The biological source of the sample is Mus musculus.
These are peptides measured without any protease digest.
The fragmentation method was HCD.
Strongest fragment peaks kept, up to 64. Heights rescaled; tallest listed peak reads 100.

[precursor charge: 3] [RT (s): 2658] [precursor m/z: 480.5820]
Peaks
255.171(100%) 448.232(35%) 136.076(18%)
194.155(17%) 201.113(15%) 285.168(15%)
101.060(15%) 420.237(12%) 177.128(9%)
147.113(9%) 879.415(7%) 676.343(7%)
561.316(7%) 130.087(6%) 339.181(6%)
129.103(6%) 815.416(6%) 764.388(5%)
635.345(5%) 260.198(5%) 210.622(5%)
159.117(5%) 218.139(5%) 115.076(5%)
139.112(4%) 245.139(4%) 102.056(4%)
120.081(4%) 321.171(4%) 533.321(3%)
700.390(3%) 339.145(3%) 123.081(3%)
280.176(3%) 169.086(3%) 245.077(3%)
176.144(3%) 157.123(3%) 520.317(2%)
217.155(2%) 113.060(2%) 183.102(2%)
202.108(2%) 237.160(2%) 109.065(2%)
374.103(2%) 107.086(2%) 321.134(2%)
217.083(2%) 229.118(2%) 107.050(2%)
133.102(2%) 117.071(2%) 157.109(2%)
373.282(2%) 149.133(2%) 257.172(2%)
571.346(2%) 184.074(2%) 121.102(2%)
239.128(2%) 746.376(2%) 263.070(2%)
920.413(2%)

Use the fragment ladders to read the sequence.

The precursor has m/z 480.5820 and charge 3+, which gives a neutral mass of 1438.724 Da.

From a start of water plus a proton (19.018), the y ions read from the C-terminal end:
y1 147.113: +128.095 = K
y2 260.198: +113.085 = L/I
y3 373.282: +113.084 = L/I
y4 520.317: +147.035 = M(+15.99)
y5 635.345: +115.028 = D
y6 764.388: +129.043 = E
y7 879.415: +115.027 = D
End of the y ladder to MH+: 560.32 = a gap that this step does not resolve

Beginning at a proton (1.007), read the b ions from the N-terminus:
b2 285.168: +284.161 = a mass that would fit Q + R
b3 448.232: +163.064 = Y
b4 561.316: +113.084 = L/I
b5 676.343: +115.027 = D
b7 920.413: +244.070 = a mass that would fit D + E, or M(+15.99) + P

Partial sequence: {284.161}YLDEDM(+15.99)LLK. Any L could be I.

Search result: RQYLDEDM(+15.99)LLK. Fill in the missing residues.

284.161 = RQ (calculated 284.160)
Whole peptide: calculated 1438.713 Da, measured 1438.724.

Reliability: almost certain
Peaks accounted for:
- 102.056: imm. E
- 129.103: y1-H2O
- 130.087: y1-NH3
- 136.076: imm. Y
- 147.113: y1
- 257.172: a2
- 260.198: y2
- 285.168: b2
- 373.282: y3
- 420.237: a3
- 448.232: b3
- 520.317: y4
- 533.321: a4
- 561.316: b4
- 571.346: y5-CH4SO
- 635.345: y5
- 676.343: b5
- 700.390: y6-CH4SO
- 746.376: y6-H2O
- 764.388: y6
- 815.416: y7-CH4SO
- 879.415: y7
- 920.413: b7